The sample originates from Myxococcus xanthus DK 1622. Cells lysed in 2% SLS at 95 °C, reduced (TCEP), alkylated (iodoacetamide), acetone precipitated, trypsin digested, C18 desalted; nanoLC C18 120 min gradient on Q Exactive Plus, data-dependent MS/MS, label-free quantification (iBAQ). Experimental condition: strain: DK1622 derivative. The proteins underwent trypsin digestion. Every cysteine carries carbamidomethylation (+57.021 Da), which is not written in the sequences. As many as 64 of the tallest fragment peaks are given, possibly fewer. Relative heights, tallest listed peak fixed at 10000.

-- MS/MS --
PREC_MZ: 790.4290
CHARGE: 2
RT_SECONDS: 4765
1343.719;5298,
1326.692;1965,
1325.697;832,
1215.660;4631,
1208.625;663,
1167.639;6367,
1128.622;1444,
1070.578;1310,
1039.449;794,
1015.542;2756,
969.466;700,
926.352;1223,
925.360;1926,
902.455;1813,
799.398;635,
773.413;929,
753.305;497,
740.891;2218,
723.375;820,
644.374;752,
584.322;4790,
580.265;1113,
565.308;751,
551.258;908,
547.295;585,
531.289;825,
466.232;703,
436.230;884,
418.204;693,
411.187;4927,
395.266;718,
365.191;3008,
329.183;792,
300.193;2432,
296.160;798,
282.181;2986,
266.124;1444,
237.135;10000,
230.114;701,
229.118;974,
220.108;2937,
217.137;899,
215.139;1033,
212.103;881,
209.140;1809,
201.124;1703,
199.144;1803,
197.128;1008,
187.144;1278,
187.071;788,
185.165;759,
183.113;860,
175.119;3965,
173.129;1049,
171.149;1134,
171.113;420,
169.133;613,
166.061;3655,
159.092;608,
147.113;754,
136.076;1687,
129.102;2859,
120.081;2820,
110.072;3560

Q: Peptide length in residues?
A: Peptide length = 13 residues.

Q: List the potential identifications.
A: VHQSLLEELIQDR
ID confidence: confident, 99%

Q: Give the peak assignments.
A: 110.072 [immonium H], 173.129 [internal-SL-CO], 175.119 [y1], 183.113 [internal-SL-H2O], 201.124 [internal-SL], 209.140 [a2], 237.135 [b2], 266.124 [internal-HQ], 329.183 [internal-QSL], 365.191 [b3], 418.204 [y3], 531.289 [y4], 547.295 [b5-H2O], 565.308 [b5], 644.374 [y5], 740.891 [y12++], 773.413 [y6], 902.455 [y7], 1015.542 [y8], 1128.622 [y9], 1215.660 [y10], 1325.697 [y11-H2O], 1326.692 [y11-NH3], 1343.719 [y11]

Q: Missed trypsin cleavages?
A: None present.

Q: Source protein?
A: Oxidoreductase, NAD-dependent (MXAN_6016, Q1CZM2), residues 278 to 290.

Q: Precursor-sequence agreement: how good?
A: From the calculated m/z, 790.4256, an error of +4.4 ppm follows.

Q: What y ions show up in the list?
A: y1, y3, y4, y5, y6, y7, y8, y9, y10, y11 and y12.